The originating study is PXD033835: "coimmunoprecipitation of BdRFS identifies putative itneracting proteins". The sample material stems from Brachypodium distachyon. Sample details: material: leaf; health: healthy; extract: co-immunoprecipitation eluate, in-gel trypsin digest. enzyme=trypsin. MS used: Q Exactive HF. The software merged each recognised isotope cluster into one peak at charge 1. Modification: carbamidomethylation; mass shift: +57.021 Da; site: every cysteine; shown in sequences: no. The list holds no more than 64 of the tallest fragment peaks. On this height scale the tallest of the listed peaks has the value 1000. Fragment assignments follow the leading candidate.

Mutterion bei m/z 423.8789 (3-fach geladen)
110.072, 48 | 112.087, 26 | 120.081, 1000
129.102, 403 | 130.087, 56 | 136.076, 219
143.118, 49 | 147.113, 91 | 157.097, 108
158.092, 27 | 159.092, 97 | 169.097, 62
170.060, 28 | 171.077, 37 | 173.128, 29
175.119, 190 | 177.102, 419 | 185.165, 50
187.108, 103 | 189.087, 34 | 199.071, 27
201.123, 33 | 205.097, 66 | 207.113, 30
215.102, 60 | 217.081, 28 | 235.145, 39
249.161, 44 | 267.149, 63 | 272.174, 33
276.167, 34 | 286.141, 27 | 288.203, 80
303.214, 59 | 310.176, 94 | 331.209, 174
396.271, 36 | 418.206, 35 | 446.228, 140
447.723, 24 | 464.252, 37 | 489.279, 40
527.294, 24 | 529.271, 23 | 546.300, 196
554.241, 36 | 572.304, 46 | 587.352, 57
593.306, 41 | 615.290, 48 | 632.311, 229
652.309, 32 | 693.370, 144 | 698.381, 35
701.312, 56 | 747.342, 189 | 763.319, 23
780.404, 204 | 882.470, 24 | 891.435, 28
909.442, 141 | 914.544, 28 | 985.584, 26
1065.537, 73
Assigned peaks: y1+ at 147.113, y2+ at 303.214, y4+ at 489.279, y5+ at 546.300, y6+ at 693.370, y7+ at 780.404, y8+ at 909.442, y10+ at 1065.537, b2+ at 205.097, y1-H2O+ at 129.102, y1-NH3+ at 130.087, y5-NH3+ at 529.271, y8-H2O+ at 891.435, a2+ at 177.102, precursor-NH3+++ at 418.206, int(GV) at 157.097, int(ES-CO) at 189.087, int(ES-H2O) at 199.071, int(ES) at 217.081, int(GVE) at 286.141, immonium R-NH3 at 112.087, immonium F at 120.081
Proposed peptides:
1. GFGVESFGADRK (prob. 99%)
Elemental formula: C56H84N16O18 | Theoretical neutral mass: 1268.6149 Da | Error: -0.1 ppm | Backbone bonds with an ion: 8 of 11 | Protein: Pyruvate dehydrogenase E1 component subunit alpha (LOC100841947, I1IFG3) | Species: Brachypodium distachyon | Precursor neutral mass: 1268.615 Da | Residues the ladder does not order: G1-F2, G3-V4, A9-D10